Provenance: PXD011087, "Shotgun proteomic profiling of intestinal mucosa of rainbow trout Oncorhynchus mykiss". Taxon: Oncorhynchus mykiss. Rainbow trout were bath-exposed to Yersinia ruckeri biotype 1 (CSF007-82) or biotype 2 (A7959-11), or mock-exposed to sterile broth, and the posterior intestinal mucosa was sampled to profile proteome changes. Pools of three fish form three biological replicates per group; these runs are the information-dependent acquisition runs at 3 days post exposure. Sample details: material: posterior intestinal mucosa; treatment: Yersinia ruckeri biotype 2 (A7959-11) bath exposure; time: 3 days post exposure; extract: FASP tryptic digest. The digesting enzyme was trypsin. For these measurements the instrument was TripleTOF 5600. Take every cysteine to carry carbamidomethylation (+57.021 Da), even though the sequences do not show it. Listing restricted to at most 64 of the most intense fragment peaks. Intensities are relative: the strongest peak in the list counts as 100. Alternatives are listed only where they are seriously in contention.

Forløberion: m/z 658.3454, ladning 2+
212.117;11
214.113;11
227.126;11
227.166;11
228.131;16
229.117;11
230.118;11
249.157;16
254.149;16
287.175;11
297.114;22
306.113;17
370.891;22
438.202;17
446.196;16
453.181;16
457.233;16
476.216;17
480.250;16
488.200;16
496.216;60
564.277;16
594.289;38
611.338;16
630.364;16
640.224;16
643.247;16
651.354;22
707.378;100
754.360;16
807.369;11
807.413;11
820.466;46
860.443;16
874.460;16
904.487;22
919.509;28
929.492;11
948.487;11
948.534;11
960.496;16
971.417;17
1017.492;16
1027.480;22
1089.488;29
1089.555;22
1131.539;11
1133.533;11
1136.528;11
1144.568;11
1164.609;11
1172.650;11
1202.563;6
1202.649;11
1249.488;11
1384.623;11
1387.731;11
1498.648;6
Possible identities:
1. (-17.03)-QAANQILNTGFR: probable, 90%
Modifications: cyclisation to pyroglutamate on the N-terminus; Elemental formula: C57H90N18O18; Precursor mass error: +6.2 ppm; Explained intensity: 26%; Backbone bonds with an ion: 5 of 11; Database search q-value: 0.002; Protein match: PARP catalytic domain-containing protein (A0A8C7T444); Location: 36-47; Protein's organism: Oncorhynchus mykiss; Neutral mass: 1314.676 Da; Residues whose order the peaks leave open: Q1-N4, T9-R12
Assignments:
480.250 → y4
496.216 → b5
594.289 → y5
707.378 → y6
820.466 → y7
948.534 → y8